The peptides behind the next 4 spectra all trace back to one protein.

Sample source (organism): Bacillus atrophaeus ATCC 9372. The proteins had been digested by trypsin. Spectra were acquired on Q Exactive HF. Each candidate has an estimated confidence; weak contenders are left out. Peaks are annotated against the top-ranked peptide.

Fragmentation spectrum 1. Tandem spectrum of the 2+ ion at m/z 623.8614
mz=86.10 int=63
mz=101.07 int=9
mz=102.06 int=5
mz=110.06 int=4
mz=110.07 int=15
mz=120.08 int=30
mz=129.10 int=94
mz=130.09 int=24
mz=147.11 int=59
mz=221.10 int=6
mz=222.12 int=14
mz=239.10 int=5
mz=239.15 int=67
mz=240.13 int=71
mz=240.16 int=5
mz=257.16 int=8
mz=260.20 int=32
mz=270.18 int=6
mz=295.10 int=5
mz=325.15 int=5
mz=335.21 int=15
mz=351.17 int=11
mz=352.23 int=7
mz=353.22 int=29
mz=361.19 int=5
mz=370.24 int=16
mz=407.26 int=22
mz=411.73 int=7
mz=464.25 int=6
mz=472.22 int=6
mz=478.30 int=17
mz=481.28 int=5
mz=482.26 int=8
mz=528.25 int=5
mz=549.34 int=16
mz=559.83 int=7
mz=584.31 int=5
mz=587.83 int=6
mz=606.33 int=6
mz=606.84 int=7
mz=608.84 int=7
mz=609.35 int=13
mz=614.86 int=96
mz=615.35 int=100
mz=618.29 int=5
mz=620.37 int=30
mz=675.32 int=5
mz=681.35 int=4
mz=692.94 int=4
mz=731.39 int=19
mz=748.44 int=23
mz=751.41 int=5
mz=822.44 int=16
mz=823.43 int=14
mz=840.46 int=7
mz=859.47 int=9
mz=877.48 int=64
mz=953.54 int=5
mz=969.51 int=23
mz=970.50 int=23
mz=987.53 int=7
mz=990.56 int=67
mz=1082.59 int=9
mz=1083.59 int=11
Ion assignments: y1 = 147.11 | y2 = 260.20 | y3 = 407.26 | y4 = 478.30 | y5 = 549.34 | y6 = 620.37 | y7 = 748.44 | y8 = 877.48 | y9 = 990.56 | y10^2 = 559.83 | b2 = 257.16 | b3 = 370.24 | b8 = 840.46 | b9 = 987.53 | y1-H2O = 129.10 | y1-NH3 = 130.09 | y8-H2O = 859.47 | b2-H2O = 239.15 | b2-NH3 = 240.13 | b3-H2O = 352.23 | b3-NH3 = 353.22 | b4-H2O = 481.28 | b4-NH3 = 482.26 | b6-NH3 = 681.35 | b7-H2O = 751.41 | b8-H2O = 822.44 | b8-NH3 = 823.43 | b8-H2O^2 = 411.73 | b9-H2O = 969.51 | b9-NH3 = 970.50 | b10-NH3 = 1083.59 | a1 = 101.07 | parent-H2O^2 = 614.86 | parent-NH3^2 = 615.35 | AAAF internal = 361.19 | imm. L/I = 86.10 | imm. E = 102.06 | imm. F = 120.08
Likeliest peptide: QKIEQAAAFIK
Chance of being right: 99%
Close rivals: none close

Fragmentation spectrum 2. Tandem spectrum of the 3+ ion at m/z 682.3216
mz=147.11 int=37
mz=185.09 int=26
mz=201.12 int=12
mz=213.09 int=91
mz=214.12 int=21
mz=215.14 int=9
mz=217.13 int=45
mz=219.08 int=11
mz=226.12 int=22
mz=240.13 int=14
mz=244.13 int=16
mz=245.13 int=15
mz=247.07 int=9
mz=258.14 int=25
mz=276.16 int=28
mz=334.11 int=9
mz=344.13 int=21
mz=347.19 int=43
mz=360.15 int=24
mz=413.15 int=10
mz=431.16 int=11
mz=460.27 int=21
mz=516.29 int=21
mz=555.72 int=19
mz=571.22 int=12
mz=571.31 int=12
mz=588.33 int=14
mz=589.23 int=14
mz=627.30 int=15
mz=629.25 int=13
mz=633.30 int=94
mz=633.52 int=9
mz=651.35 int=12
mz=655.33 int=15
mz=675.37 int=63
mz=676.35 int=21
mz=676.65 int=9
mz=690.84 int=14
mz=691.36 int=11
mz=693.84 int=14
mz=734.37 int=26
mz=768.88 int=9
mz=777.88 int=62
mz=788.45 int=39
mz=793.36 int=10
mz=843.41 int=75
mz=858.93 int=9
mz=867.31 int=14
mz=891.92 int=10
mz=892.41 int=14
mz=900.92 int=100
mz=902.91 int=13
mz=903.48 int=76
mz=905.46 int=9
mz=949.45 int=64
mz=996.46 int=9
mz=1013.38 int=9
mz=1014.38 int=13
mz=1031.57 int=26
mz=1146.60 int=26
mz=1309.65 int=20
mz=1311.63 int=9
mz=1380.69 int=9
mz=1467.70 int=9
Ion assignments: y1 = 147.11 | y2 = 276.16 | y3 = 347.19 | y4 = 460.27 | y5 = 588.33 | y6 = 675.37 | y7 = 788.45 | y8 = 903.48 | y9 = 1031.57 | y9^2 = 516.29 | y10 = 1146.60 | y11 = 1309.65 | y11^2 = 655.33 | y12 = 1380.69 | y12^2 = 690.84 | y13^2 = 734.37 | y14^2 = 777.88 | y15^2 = 843.41 | y16^2 = 900.92 | y17^2 = 949.45 | y17^3 = 633.30 | b2 = 245.13 | b3 = 360.15 | b9 = 1014.38 | b11^2 = 629.25 | b14^2 = 793.36 | y2-H2O = 258.14 | y5-NH3 = 571.31 | y14-H2O^2 = 768.88 | y16-H2O^2 = 891.92 | y16-NH3^2 = 892.41 | a2 = 217.13 | parent-NH3^3 = 676.65 | PD-CO internal = 185.09 | LS internal = 201.12 | PD internal = 213.09 | MS internal = 219.08 | DK internal = 244.13 | DM internal = 247.07 | DMS internal = 334.11 | PDM internal = 344.13 | PDMS internal = 431.16 | PDMSSA internal = 589.23
Likeliest peptide: FPDMSSAYDKDLSQLAEK
Chance of being right: 99%
Close rivals: none close

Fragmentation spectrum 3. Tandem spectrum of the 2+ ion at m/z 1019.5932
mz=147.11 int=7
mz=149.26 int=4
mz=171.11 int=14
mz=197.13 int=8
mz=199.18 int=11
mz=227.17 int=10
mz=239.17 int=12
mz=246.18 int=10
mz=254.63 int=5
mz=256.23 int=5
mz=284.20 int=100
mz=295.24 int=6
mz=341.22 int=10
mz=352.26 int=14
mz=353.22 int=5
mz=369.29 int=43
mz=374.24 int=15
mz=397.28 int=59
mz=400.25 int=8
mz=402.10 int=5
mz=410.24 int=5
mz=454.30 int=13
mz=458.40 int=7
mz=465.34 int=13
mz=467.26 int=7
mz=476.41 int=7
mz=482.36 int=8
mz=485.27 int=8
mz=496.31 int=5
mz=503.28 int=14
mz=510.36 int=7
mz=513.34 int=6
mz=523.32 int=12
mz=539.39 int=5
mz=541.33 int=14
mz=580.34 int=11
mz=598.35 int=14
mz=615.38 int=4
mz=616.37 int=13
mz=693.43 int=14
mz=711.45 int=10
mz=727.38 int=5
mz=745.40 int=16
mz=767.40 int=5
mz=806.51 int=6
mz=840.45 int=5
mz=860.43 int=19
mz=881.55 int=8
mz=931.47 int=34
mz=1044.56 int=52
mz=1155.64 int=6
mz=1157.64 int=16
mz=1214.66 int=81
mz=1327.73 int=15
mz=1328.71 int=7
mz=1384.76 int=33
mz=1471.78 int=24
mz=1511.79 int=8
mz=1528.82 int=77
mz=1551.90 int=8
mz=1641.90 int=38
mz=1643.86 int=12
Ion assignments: y1 = 147.11 | y2 = 246.18 | y4 = 374.24 | y5 = 503.28 | y6 = 616.37 | y7 = 745.40 | y8 = 860.43 | y9 = 931.47 | y10 = 1044.56 | y11 = 1157.64 | y12 = 1214.66 | y13 = 1327.73 | y14 = 1384.76 | y16 = 1528.82 | y17 = 1641.90 | b2 = 171.11 | b3 = 284.20 | b4 = 397.28 | b5 = 510.36 | b10 = 881.55 | y5-H2O = 485.27 | y6-H2O = 598.35 | y16-NH3 = 1511.79 | b8-H2O = 693.43 | b9-H2O = 806.51 | a4 = 369.29 | LI-CO internal = 199.18 | LI internal = 227.17 | GLGI internal = 341.22
Likeliest peptide: IGLILGSGLGILADEIEGAVK
Chance of being right: 99%
Close rivals: none close

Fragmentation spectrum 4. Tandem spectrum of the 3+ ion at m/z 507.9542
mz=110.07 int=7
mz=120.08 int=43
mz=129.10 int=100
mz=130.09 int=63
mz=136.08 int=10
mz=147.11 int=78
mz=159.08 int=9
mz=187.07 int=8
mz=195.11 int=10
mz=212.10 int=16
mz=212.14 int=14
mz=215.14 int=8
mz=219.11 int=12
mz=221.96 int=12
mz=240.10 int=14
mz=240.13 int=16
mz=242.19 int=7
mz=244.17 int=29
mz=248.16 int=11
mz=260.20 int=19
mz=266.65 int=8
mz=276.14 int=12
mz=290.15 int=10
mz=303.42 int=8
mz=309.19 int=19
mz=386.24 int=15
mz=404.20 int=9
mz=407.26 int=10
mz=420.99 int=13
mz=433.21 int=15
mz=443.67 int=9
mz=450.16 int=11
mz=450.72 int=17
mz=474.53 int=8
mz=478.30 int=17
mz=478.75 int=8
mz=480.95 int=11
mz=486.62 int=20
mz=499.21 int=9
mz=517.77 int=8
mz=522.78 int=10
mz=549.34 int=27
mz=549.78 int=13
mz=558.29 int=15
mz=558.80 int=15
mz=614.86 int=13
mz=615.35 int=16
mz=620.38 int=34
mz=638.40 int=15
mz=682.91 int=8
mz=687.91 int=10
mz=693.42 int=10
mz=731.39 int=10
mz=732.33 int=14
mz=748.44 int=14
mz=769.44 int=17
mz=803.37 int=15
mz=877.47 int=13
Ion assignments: y1 = 147.11 | y2 = 260.20 | y3 = 407.26 | y4 = 478.30 | y5 = 549.34 | y6 = 620.38 | y7 = 748.44 | y8 = 877.47 | y12^2 = 687.91 | b2 = 276.14 | b3 = 404.20 | b4^2 = 266.65 | b9^2 = 522.78 | b10^2 = 558.29 | y1-H2O = 129.10 | y1-NH3 = 130.09 | y2-H2O = 242.19 | y7-NH3 = 731.39 | y11-H2O^2 = 614.86 | y11-NH3^2 = 615.35 | b2-CH4SO = 212.14 | b8-NH3^2 = 478.75 | b10-NH3^2 = 549.78 | parent-CH4SO^3 = 486.62 | AF internal = 219.11 | AAF internal = 290.15 | imm. F = 120.08
Likeliest peptide: M(+15.99)KQKIEQAAAFIK
Chance of being right: 99%
Close rivals: none close

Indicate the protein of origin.
Purine nucleoside phosphorylase (BATR1942_10025, A0ABN3ZAJ5).

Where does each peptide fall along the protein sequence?
MKQKIEQAAAFIK (1-13), QKIEQAAAFIK (3-13), IGLILGSGLGILADEIEGAVK (22-42), FPDMSSAYDKDLSQLAEK (151-168).

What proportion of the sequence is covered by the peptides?
They cover 19% of the protein, 52 of its 271 residues.